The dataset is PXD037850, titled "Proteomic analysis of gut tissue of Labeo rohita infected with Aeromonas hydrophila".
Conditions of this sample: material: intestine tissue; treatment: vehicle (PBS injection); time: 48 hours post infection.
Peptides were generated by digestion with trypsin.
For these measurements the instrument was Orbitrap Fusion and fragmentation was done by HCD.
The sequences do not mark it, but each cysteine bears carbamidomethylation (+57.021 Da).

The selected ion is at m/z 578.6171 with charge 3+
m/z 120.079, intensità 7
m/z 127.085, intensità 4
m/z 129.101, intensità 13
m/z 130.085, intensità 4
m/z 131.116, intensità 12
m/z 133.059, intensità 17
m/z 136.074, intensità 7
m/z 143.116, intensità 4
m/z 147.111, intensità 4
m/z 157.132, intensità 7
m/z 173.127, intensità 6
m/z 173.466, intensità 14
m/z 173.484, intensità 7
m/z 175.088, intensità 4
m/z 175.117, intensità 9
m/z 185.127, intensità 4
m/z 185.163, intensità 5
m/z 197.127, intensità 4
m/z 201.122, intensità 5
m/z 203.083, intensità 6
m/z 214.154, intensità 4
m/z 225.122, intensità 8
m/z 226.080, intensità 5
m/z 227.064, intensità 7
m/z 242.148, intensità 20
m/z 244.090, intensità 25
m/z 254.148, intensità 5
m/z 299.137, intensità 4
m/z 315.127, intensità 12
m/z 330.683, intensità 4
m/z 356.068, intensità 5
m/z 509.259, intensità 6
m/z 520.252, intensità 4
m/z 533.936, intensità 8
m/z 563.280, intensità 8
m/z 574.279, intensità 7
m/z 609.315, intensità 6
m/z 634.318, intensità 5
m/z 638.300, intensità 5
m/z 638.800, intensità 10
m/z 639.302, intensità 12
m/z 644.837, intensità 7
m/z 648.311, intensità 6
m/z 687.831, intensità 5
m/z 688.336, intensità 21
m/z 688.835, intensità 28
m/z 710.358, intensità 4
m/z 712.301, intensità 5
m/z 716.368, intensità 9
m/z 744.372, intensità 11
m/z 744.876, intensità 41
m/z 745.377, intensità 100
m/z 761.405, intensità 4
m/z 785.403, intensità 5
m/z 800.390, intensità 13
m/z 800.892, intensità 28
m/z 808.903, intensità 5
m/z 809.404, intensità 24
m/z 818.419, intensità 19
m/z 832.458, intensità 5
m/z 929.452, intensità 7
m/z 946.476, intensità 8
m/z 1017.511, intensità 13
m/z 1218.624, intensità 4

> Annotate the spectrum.
147.111 (y(1) +K), 648.311 (y(5)), 761.405 (y(6) +I), 818.419 (y(7) +G), 946.476 (y(8) +Q), 1017.511 (y(9) +A), 509.259 (y(9)++), 609.315 (y(11)++ +SL), 644.837 (y(12)++ +A), 710.358 (y(13)++ +M), 244.090 (b(2) +DQ), 315.127 (b(3) +A), 129.101 (y(1)-H2O), 130.085 (y(1)-NH3), 744.372 (y(6)-NH3), 929.452 (y(8)-NH3), 800.892 (y(15)-H2O++), 226.080 (b(2)-H2O), 227.064 (b(2)-NH3)

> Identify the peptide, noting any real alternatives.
{"DQAMASLAQGIEDEKK": 0.99}

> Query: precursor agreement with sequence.
That is an error of -0.4 ppm, since the calculated m/z is 578.6173.

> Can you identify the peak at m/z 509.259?
The peak at m/z 509.259 is assigned to y(9)++, which represents the last 9 residues (AQGIEDEKK), charge 2+.

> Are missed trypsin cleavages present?
1, located after K15.

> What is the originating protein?
ATP synthase subunit b (H4Q32_007308, A0ABQ8MGA3), residues 182 to 197; number of other genes with the same peptide: 1.